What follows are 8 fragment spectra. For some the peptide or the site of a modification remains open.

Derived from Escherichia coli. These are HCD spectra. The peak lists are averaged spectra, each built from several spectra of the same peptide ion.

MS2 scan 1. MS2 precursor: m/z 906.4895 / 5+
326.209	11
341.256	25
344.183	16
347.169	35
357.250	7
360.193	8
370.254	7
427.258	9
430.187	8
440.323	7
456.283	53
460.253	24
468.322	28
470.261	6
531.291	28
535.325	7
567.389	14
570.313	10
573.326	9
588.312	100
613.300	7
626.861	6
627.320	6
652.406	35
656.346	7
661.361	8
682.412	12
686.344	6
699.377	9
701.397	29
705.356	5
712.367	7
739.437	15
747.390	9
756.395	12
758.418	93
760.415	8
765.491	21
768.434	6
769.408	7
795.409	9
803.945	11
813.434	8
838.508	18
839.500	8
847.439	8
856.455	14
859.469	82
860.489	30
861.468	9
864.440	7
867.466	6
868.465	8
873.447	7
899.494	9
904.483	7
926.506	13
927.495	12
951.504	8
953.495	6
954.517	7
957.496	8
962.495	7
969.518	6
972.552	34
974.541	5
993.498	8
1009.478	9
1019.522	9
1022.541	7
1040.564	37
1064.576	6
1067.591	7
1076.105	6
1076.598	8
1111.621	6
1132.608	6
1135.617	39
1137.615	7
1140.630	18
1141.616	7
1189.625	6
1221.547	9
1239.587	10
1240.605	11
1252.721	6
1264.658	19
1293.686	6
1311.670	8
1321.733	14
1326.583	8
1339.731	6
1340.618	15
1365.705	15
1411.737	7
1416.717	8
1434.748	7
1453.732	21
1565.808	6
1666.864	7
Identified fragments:
| m/z | ion |
|---|---|
| 347.169 | y3 +GDR |
| 460.253 | y4 +L |
| 531.291 | y5 +A |
| 588.312 | y6 +G |
| 701.397 | y7 +L |
| 758.418 | y8 +G |
| 859.469 | y9 +T |
| 972.552 | y10 +L |
| 1135.617 | y11 +Y |
| 1264.658 | y12 +E |
| 1365.705 | y13 +T |
| 1565.808 | y15 +LS |
| 1666.864 | y16 +T |
| 1189.625 | y23^2+ |
| 468.322 | b5 |
| 567.389 | b6 +V |
| 682.412 | b7 +D |
| 739.437 | b8 +G |
| 838.508 | b9 +V |
| 1040.564 | b11 +SD |
| 1252.721 | b13 +VL |
| 1076.105 | b21^2+ |
| 1321.733 | b14-H2O |
| 1067.591 | b21-NH3^2+ |
| 440.323 | a5 |
| 427.258 | int IVVD |
| 613.300 | int PAPEFA |
| 839.500 | b9 iso1 |
| 1076.598 | b21^2+ iso1 |
Candidate: VVGIVVDGVSDVLSLTAEQIRPAPEFAVTLSTEYLTGLGALGDR (confidence 0.99)
Monoisotopic mass: 4527.4112 Da; Explained intensity: 50%

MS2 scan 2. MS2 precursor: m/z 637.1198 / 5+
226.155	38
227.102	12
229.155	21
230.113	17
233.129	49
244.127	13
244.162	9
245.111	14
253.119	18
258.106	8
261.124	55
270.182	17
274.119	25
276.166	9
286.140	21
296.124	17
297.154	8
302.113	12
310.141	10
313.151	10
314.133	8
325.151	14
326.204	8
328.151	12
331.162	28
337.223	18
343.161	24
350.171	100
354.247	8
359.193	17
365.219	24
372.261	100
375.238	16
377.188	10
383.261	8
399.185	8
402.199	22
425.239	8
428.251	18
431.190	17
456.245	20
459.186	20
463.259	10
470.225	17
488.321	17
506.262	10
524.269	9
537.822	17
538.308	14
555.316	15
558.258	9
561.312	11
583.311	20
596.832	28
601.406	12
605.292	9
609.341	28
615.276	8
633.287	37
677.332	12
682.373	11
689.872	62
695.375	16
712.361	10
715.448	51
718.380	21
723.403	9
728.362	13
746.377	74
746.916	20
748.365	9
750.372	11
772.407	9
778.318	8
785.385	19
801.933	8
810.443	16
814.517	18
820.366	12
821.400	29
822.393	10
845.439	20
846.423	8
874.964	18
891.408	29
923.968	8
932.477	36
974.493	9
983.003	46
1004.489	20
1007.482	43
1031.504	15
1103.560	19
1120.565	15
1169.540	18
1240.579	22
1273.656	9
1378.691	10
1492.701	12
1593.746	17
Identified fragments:
| m/z | ion |
|---|---|
| 372.261 | y3 +PKK |
| 561.312 | y10^2+ |
| 596.832 | y11^2+ +A |
| 689.872 | y12^2+ +W |
| 810.443 | y14^2+ +QI |
| 874.964 | y15^2+ +E |
| 932.477 | y16^2+ +D |
| 983.003 | y17^2+ +T |
| 974.493 | y26^3+ |
| 261.124 | b2 +YP |
| 633.287 | b6 |
| 746.377 | b7 +L |
| 845.439 | b8 +V |
| 1031.504 | b10 +AD |
| 354.247 | y3-H2O |
| 801.933 | y14-NH3^2+ |
| 923.968 | y16-NH3^2+ |
| 615.276 | b6-H2O |
| 728.362 | b7-H2O |
| 233.129 | a2 |
| 605.292 | a6 |
| 718.380 | a7 |
| 244.127 | int TAA |
| 286.140 | int VAD |
| 310.141 | int PET-H2O |
| 328.151 | int PET |
| 399.185 | int PETA |
| 470.225 | int PETAA |
| 583.311 | int PETAAL |
Candidate: YPETAALVADWTDEQIWALNRGGHDPKK (confidence 0.90)
Monoisotopic mass: 3180.5629 Da; Explained intensity: 38%

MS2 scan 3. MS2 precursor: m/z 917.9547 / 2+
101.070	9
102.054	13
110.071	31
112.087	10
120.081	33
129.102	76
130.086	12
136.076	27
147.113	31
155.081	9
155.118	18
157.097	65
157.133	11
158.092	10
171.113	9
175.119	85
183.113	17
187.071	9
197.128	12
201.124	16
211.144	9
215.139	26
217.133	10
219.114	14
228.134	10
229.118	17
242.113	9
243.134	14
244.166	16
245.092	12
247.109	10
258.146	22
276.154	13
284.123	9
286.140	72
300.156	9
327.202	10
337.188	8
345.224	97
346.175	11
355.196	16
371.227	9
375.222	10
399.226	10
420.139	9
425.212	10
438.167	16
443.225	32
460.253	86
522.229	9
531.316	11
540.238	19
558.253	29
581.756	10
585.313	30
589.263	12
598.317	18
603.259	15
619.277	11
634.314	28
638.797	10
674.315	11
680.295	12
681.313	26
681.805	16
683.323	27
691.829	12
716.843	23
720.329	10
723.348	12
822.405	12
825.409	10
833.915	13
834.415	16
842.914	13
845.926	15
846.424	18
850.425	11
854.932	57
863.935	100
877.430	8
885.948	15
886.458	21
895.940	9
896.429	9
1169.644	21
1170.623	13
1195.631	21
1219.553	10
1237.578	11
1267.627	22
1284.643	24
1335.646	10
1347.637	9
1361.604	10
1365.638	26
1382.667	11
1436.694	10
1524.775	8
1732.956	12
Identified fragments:
| m/z | ion |
|---|---|
| 147.113 | y1 +K |
| 896.429 | y8 |
| 1365.638 | y13 |
| 683.323 | y13^2+ |
| 1436.694 | y14 +A |
| 157.097 | b2 +GV |
| 286.140 | b3 +E |
| 399.226 | b4 +L |
| 130.086 | y1-NH3 |
| 1347.637 | y13-H2O |
| 674.315 | y13-H2O^2+ |
| 822.405 | b9-H2O |
| 129.102 | a2 |
| 258.146 | a3 |
| 371.227 | a4 |
| 102.054 | imm(E) |
Candidate: GVELAPGESVPMVGVVEK with a potassium ion in place of a proton (+37.956 Da) (unlocalised) (confidence 0.90)

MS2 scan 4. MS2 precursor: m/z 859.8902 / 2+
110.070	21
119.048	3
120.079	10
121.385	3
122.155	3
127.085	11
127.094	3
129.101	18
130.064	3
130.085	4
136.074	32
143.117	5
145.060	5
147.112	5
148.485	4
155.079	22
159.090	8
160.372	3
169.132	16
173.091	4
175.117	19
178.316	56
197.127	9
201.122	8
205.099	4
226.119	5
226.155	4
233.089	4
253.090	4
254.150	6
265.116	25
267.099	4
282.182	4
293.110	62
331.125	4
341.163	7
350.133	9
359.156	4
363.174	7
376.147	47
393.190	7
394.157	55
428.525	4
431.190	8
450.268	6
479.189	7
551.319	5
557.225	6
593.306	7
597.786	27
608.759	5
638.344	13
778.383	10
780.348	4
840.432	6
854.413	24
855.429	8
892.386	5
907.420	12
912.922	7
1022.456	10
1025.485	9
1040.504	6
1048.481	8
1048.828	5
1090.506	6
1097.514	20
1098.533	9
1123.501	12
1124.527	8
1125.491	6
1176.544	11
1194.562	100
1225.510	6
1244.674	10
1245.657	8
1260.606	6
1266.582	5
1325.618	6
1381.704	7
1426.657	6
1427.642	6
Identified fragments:
| m/z | ion |
|---|---|
| 147.112 | y1 +K |
| 450.268 | y4 +FGV |
| 551.319 | y5 +T |
| 638.344 | y6 +S |
| 854.413 | y8 +SE |
| 1040.504 | y9 +W |
| 1097.514 | y10 +G |
| 1194.562 | y11 +P |
| 597.786 | y11^2+ |
| 1325.618 | y12 +M |
| 1426.657 | y13 +T |
| 293.110 | b2 +YE |
| 394.157 | b3 +T |
| 129.101 | y1-H2O |
| 130.085 | y1-NH3 |
| 1176.544 | y11-H2O |
| 376.147 | b3-H2O |
| 265.116 | a2 |
| 127.085 | int PG-CO |
| 155.079 | int PG |
| 205.099 | int FG |
| 233.089 | int TM |
| 341.163 | int PGW |
| 557.225 | int PGWSE |
| 120.079 | imm(F) |
| 136.074 | imm(Y) |
| 159.090 | imm(W) |
| 855.429 | y8 iso1 |
| 1098.533 | y10 iso1 |
| 1427.642 | y13 iso1 |
Candidate: YETMPGWSESTFGVK (confidence 0.99)
Monoisotopic mass: 1717.7658 Da; Explained intensity: 58%

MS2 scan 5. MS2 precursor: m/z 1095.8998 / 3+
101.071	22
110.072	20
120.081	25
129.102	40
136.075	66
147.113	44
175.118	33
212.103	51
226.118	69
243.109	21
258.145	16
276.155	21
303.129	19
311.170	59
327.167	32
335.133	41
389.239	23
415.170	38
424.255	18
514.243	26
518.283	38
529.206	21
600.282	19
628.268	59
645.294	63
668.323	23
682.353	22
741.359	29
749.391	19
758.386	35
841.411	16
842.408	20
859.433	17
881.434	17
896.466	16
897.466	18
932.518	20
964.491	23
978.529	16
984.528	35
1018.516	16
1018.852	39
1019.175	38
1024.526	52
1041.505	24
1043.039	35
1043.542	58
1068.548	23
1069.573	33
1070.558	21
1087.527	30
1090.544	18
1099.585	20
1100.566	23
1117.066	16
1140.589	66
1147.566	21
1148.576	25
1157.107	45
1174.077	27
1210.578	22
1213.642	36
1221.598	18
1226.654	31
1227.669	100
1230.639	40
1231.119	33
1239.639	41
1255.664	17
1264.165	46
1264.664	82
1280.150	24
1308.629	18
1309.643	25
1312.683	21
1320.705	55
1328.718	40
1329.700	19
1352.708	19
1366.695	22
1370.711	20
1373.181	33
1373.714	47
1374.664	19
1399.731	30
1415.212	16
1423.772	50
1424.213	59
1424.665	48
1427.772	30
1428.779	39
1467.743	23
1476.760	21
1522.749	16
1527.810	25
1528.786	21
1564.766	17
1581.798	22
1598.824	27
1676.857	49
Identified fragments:
| m/z | ion |
|---|---|
| 147.113 | y1 +K |
| 276.155 | y2 +E |
| 389.239 | y3 +I |
| 518.283 | y4 +E |
| 932.518 | y8 |
| 1069.573 | y9 +H |
| 1140.589 | y10 +A |
| 1227.669 | y11 +S |
| 1328.718 | y12 +T |
| 1399.731 | y13 +A |
| 1527.810 | y14 +Q |
| 1598.824 | y15 +A |
| 964.491 | y18^2+ +SQ[+0.9840]L |
| 1043.542 | y20^2+ +GT |
| 1264.664 | y24^2+ |
| 1370.711 | y26^2+ +VL |
| 1427.772 | y27^2+ +N |
| 984.528 | y28^3+ +P |
| 335.133 | b3 +YGN |
| 645.294 | b6 +PNV |
| 758.386 | b7 +L |
| 859.433 | b8 +T |
| 1087.527 | b10 +ID |
| 129.102 | y1-H2O |
| 258.145 | y2-H2O |
| 1581.798 | y15-NH3 |
| 1148.576 | y22-H2O^2+ |
| 1255.664 | y24-H2O^2+ |
| 1312.683 | y25-NH3^2+ |
| 1467.743 | y28-NH3^2+ |
| 415.170 | b4-NH3 |
| 529.206 | b5-NH3 |
| 628.268 | b6-NH3 |
| 741.359 | b7-NH3 |
| 841.411 | b8-H2O |
| 842.408 | b8-NH3 |
| 1070.558 | b10-NH3 |
| 1239.639 | b12-H2O |
| 212.103 | int NP |
| 311.170 | int PNV |
| 424.255 | int PNVL |
| 101.071 | imm(Q) |
| 110.072 | imm(H) |
| 136.075 | imm(Y) |
| 1329.700 | y12 iso1 |
Candidate: YGNPNVLTIDIGTSQ[+0.9840]LAQATSAHTTLVEIEK (confidence 0.75); else YGNPN[+0.9840]VLTIDIGTSQLAQATSAHTTLVEIEK (confidence 0.15); else YGNPNVLTIDIGTSQLAQ[+0.9840]ATSAHTTLVEIEK (confidence 0.10)
Localization is not certain.

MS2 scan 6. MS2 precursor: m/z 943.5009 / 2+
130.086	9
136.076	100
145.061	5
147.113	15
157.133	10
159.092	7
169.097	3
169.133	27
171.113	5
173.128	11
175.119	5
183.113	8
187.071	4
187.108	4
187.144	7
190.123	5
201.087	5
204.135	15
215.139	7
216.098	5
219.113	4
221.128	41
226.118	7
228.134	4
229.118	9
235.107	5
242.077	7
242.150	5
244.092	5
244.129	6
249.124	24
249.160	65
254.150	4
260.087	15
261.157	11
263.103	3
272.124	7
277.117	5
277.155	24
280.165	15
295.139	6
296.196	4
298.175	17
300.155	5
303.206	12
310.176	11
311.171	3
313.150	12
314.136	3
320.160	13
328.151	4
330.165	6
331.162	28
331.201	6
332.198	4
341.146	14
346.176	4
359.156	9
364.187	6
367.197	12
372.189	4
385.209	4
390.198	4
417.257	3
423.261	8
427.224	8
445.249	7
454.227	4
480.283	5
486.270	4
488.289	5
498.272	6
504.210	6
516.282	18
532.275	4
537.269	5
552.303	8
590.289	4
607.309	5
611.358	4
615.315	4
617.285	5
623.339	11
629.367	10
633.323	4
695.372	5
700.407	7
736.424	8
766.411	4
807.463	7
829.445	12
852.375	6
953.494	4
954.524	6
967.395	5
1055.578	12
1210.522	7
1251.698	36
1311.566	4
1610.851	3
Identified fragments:
| m/z | ion |
|---|---|
| 147.113 | y1 +K |
| 310.176 | y2 +Y |
| 423.261 | y3 +L |
| 552.303 | y4 +E |
| 623.339 | y5 +A |
| 736.424 | y6 +L |
| 807.463 | y7 +A |
| 954.524 | y8 +F |
| 1055.578 | y9 +T |
| 1251.698 | y11 +PV |
| 277.155 | b2 +YL |
| 364.187 | b3 +S |
| 130.086 | y1-NH3 |
| 346.176 | b3-H2O |
| 249.160 | a2 |
| 242.077 | int SN[+0.9840]G-H2O |
| 254.150 | int GVP |
| 260.087 | int SN[+0.9840]G |
| 272.124 | int N[+0.9840]GV |
| 280.165 | int PVT-H2O |
| 296.196 | int VPV |
| 298.175 | int PVT |
| 320.160 | int TFA |
| 332.198 | int FAL |
| 359.156 | int SN[+0.9840]GV |
| 385.209 | int ALAE |
| 445.249 | int PVTF |
| 516.282 | int PVTFA |
| 629.367 | int PVTFAL |
| 136.076 | imm(Y) |
Candidate: YLSN[+0.9840]GVPVTFALAELYK (confidence 0.99)
Monoisotopic mass: 1884.9873 Da; Explained intensity: 47%

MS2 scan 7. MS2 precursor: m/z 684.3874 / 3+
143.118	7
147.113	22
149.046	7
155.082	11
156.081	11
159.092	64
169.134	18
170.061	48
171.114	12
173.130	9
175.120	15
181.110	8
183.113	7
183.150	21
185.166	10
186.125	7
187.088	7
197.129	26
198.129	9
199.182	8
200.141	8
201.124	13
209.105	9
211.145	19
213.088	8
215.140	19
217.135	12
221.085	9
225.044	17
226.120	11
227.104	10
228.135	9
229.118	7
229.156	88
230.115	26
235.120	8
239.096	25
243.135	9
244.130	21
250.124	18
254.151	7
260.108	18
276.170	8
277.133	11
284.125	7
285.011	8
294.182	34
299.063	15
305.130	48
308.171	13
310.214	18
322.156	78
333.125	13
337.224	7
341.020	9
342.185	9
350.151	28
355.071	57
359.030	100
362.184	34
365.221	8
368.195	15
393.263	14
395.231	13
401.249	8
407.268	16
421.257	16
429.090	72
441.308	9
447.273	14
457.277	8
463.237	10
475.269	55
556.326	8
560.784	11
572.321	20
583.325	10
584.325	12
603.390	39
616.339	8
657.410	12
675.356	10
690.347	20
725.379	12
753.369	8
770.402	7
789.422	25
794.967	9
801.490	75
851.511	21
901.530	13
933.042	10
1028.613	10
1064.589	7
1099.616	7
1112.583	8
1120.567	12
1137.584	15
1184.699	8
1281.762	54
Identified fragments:
| m/z | ion |
|---|---|
| 147.113 | y1 +K |
| 294.182 | y2 +F |
| 407.268 | y3 +I |
| 603.390 | y5 +PV |
| 801.490 | y7 +PT |
| 401.249 | y7^2+ |
| 1028.613 | y9 +NI |
| 1184.699 | y11 +GV |
| 1281.762 | y12 +P |
| 794.967 | y15^2+ +VAH |
| 851.511 | y16^2+ +L |
| 933.042 | y17^2+ +Y |
| 350.151 | b2 +WY |
| 463.237 | b3 +L |
| 770.402 | b6 +VAH |
| 1137.584 | b10 |
| 276.170 | y2-H2O |
| 1120.567 | b10-NH3 |
| 560.784 | b10-NH3^2+ |
| 322.156 | a2 |
| 254.151 | int PGV |
| 308.171 | int VAH |
| 310.214 | int PVI |
| 368.195 | int PGVN |
| 395.231 | int PTPV |
| 421.257 | int LVAH |
| 457.277 | int PVIF |
| 159.092 | imm(W) |
Candidate: WYLVAHPGVNIPTPVIFK (confidence 0.99)
Monoisotopic mass: 2050.1404 Da; Explained intensity: 33%

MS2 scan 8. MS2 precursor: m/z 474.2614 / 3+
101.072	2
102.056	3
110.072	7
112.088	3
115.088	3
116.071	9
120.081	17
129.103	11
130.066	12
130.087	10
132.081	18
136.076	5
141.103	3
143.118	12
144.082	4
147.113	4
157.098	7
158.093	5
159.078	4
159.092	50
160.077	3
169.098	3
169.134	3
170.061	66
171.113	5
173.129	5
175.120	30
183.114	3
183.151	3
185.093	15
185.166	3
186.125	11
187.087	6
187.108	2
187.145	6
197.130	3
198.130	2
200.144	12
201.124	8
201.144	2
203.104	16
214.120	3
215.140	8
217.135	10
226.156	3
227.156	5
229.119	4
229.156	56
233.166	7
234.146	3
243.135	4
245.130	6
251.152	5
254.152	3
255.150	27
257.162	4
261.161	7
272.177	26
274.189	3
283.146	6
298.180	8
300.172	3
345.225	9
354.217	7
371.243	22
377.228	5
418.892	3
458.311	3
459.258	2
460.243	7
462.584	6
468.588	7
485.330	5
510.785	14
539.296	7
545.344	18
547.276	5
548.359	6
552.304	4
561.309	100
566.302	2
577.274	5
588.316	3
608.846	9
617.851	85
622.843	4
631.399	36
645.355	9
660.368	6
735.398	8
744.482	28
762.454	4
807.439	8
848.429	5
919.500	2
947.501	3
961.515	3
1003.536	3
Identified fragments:
| m/z | ion |
|---|---|
| 175.120 | y1 +R |
| 274.189 | y2 +V |
| 345.225 | y3 +A |
| 458.311 | y4 +L |
| 545.344 | y5 +S |
| 660.368 | y6 +D |
| 807.439 | y7 +F |
| 510.785 | y9^2+ +GR |
| 561.309 | y10^2+ +T |
| 617.851 | y11^2+ +L |
| 300.172 | b2 +WL |
| 158.093 | y1-NH3 |
| 257.162 | y2-NH3 |
| 1003.536 | y9-NH3 |
| 552.304 | y10-H2O^2+ |
| 608.846 | y11-H2O^2+ |
| 272.177 | a2 |
| 468.588 | parent-NH3^3+ |
| 112.088 | imm(R-NH3) |
| 120.081 | imm(F) |
| 159.092 | imm(W) |
Candidate: WLTGRFDSLAVR (confidence 0.99)
Monoisotopic mass: 1419.7623 Da; Explained intensity: 39%